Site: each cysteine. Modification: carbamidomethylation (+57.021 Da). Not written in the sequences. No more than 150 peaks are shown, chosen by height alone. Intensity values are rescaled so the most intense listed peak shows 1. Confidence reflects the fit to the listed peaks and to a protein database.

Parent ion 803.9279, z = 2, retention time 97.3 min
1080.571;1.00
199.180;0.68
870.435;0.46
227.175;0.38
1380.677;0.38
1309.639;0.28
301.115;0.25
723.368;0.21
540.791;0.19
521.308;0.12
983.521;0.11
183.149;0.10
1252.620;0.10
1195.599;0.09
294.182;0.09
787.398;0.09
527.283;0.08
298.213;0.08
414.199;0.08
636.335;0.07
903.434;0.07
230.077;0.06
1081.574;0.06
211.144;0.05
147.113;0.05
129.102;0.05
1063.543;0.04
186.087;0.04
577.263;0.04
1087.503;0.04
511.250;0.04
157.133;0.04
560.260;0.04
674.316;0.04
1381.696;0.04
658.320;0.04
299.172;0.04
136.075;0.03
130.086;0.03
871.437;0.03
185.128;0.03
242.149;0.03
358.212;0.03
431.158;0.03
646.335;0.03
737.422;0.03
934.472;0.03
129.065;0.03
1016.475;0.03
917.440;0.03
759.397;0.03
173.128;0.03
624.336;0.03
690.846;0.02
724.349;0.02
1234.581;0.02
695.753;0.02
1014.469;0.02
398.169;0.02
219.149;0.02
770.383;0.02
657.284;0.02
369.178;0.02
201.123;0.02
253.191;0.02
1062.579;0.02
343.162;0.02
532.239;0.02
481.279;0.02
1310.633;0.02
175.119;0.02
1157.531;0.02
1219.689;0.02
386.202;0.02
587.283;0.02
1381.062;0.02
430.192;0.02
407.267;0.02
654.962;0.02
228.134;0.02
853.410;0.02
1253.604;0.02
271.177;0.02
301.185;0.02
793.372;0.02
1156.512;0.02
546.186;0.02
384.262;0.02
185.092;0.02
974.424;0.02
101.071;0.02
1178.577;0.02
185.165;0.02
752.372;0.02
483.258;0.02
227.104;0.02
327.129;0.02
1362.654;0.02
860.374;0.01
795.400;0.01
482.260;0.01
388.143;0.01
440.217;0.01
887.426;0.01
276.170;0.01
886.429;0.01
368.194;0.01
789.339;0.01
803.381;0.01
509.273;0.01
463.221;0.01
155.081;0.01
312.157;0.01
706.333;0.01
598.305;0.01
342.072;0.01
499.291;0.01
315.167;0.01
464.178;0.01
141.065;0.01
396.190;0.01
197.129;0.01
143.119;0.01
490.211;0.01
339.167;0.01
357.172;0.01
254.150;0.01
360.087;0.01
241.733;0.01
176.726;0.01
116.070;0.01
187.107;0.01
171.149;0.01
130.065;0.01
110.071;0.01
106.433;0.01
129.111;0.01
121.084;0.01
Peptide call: LLAGGDPIFSDNLFK [99%]
Modifications: none; Calculated mass: 1605.8403 Da; Error: +0.6 ppm; From protein: Protein SUPPRESSOR OF QUENCHING 1 (KIW84_030628, A0A9D4XT53); Position in protein: 859-873; Stretches of unproven order: none
Annotated peaks:
147.113 → y1 +K
294.182 → y2 +F
407.267 → y3 +L
521.308 → y4 +N
636.335 → y5 +D
723.368 → y6 +S
870.435 → y7 +F
983.521 → y8 +I
1080.571 → y9 +P
540.791 → y9 2+
1195.599 → y10 +D
598.305 → y10 2+
1252.620 → y11 +G
1309.639 → y12 +G
1380.677 → y13 +A
690.846 → y13 2+
227.175 → b2 +LL
298.213 → b3 +A
527.283 → b6 +GGD
624.336 → b7 +P
737.422 → b8 +I
129.102 → y1-H2O
130.086 → y1-NH3
276.170 → y2-H2O
853.410 → y7-NH3
483.258 → y8-H2O 2+
1063.543 → y9-NH3
1178.577 → y10-NH3
509.273 → b6-H2O
199.180 → a2
499.291 → a6
101.071 → internal AG-CO
129.065 → internal AG
157.133 → internal LA-CO
183.149 → internal PI-CO
185.128 → internal LA
186.087 → internal AGG
211.144 → internal PI
228.134 → internal NL
230.077 → internal DN
242.149 → internal LAG
299.172 → internal LAGG
301.115 → internal AGGD
327.129 → internal GGDP
343.162 → internal DNL
358.212 → internal PIF
430.192 → internal SDNL
463.221 → internal IFSD
464.178 → internal FSDN
674.316 → internal PIFSDN
871.437 → y7 isotope
1081.574 → y9 isotope
1310.633 → y12 isotope

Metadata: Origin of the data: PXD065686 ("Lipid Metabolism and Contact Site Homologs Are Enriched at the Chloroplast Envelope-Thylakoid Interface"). The sample derives from Lathyrus oleraceus. Conditions of this sample: material: chloroplast membrane fraction; extract: sucrose gradient membrane fraction, in-gel tryptic digest. Peptides were produced with trypsin as the protease. Mass spectrometer used: Orbitrap Eclipse.